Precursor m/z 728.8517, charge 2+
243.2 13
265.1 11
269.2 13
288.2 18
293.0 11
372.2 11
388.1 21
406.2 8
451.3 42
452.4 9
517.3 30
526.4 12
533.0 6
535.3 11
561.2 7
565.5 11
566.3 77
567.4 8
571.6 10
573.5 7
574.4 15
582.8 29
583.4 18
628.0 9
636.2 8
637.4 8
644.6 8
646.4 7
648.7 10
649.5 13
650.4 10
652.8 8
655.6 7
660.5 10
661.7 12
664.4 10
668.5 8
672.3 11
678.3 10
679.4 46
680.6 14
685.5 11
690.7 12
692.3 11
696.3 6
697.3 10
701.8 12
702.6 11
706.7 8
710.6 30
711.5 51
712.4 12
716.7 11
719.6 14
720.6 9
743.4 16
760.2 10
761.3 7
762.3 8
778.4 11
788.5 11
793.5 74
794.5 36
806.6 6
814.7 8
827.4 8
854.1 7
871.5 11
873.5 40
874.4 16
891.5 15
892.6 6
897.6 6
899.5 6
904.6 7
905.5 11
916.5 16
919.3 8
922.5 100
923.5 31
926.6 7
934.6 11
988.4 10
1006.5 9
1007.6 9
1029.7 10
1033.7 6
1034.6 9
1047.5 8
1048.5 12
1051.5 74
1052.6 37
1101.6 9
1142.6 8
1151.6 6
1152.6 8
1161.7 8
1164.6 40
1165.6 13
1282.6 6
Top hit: EYLEENLDYLR
Assignment confidence: very strong
Competing matches: nothing close
Formula: C65H97N15O23; Cleavages seen: 9 of 10; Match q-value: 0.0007; Taxon: Clostridioides difficile; Observed mass: 1455.689 Da; Residues whose order the peaks leave open: E1-Y2
Fragment matches: 288.2 y2+ | 451.3 y3+ | 566.3 y4+ | 679.4 y5+ | 793.5 y6+ | 922.5 y7+ | 1051.5 y8+ | 526.4 y8++ | 1164.6 y9+ | 582.8 y9++ | 293.0 b2+ | 406.2 b3+ | 535.3 b4+ | 778.4 b6+ | 891.5 b7+ | 1006.5 b8+ | 1282.6 b10+ | 904.6 y7-H2O+ | 905.5 y7-NH3+ | 1033.7 y8-H2O+ | 517.3 b4-H2O+ | 646.4 b5-H2O+ | 873.5 b7-H2O+ | 988.4 b8-H2O+ | 1151.6 b9-H2O+ | 1152.6 b9-NH3+ | 265.1 a2+ | 664.4 b5+ or y10++ | 452.4 y3+ isotope | 567.4 y4+ isotope | 680.6 y5+ isotope | 794.5 y6+ isotope | 892.6 b7+ isotope | 923.5 y7+ isotope | 1052.6 y8+ isotope | 1165.6 y9+ isotope

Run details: Sample: Clostridioides difficile 050-P50-2011. Sample conditions: material: cells (cytoplasmic proteome); genotype: wild type; treatment: high iron; dose: 15 µM iron; time: exponential growth phase; medium: Clostridium difficile minimal medium (CDMM). The sample was digested using trypsin. Instrument used: LTQ Orbitrap Elite. Fragmentation used: CID. The fragment scans are low resolution (about ±0.5 m/z).